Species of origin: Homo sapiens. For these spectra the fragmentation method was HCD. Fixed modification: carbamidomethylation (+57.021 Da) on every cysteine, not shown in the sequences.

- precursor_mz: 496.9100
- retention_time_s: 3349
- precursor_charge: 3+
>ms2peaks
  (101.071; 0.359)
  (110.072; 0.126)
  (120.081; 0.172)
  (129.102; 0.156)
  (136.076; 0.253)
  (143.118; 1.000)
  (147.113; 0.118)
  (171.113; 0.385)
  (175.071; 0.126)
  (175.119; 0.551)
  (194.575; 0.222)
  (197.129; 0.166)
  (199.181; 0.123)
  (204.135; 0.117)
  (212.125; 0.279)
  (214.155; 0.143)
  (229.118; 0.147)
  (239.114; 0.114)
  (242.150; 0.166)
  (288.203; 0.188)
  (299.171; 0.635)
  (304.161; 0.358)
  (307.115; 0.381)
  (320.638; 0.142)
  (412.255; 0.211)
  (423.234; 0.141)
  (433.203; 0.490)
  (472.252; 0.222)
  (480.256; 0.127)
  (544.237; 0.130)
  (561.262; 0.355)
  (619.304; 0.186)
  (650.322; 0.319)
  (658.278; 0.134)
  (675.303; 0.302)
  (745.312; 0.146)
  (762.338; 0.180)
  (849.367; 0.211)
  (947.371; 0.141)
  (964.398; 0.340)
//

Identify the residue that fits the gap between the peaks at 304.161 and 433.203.
The gap amounts to 129.042; the matching residue is glutamate (E) at residue mass 129.043.

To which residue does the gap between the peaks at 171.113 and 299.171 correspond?
The separation is 128.058, consistent with glutamine (Q) at residue mass 128.059.

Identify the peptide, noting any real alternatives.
{"AVQLLDSSNQEER": "90%"}

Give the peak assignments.
101.071 is imm(Q), 143.118 is a_2+, 171.113 is b_2+, 175.071 is int SS, 175.119 is y_1+, 214.155 is int QL-CO, 229.118 is int LD, 242.150 is int QL, 299.171 is b_3+, 304.161 is y_2+, 412.255 is b_4+, 433.203 is y_3+, 544.237 is y_4-NH3+, 561.262 is y_4+, 658.278 is y_5-NH3+, 675.303 is y_5+, 745.312 is y_6-NH3+, 762.338 is y_6+, 849.367 is y_7+, 947.371 is y_8-NH3+, 964.398 is y_8+

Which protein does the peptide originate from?
Inter-alpha-trypsin inhibitor heavy chain H4 (ITIH4, Q14624), residues 359 to 371.